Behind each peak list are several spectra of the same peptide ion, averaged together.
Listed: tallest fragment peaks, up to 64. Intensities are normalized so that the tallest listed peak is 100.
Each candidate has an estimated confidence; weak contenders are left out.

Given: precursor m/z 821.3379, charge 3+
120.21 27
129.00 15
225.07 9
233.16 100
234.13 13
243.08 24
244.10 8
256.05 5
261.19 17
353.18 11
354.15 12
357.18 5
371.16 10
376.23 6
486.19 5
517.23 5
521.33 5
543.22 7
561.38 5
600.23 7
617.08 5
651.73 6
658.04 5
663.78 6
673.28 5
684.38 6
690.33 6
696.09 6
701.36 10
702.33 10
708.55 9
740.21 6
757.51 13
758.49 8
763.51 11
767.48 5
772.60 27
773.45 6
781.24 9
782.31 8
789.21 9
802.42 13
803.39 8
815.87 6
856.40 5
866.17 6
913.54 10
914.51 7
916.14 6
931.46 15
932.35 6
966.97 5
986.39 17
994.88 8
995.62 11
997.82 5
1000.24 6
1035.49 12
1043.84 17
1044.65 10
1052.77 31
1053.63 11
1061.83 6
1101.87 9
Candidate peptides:
1) FIDGTTGEKS[Phospho]GDDKETTNDQHS	0.80
2) FIDGTT[Phospho]GEKSGDDKETTNDQHS	0.15
Same sequence; the site is what is uncertain.
Ion assignments under the best match: 120.21 imm. F | 225.07 y2-H2O | 233.16 a2 | 243.08 y2 | 261.19 b2 | 353.18 y3-H2O | 354.15 y3-NH3 | 371.16 y3 | 376.23 b3 | 486.19 y4 | 600.23 y5 | 684.38 y6-NH3 | 701.36 y6 | 708.55 y13-H3PO4++ | 757.51 y13++ or b14-H2O++ | 772.60 y14-H3PO4++ or y21+++ | 802.42 y7 | 916.14 y17-H3PO4++ | 931.46 y8 | 932.35 y8 isotope | 994.88 y19-H3PO4++ | 1043.84 y19++ | 1052.77 y20-H3PO4++

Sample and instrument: The sample analysed here came from Zea mays. The experiment used HCD for fragmentation. Fragment tolerance: 0.5 m/z.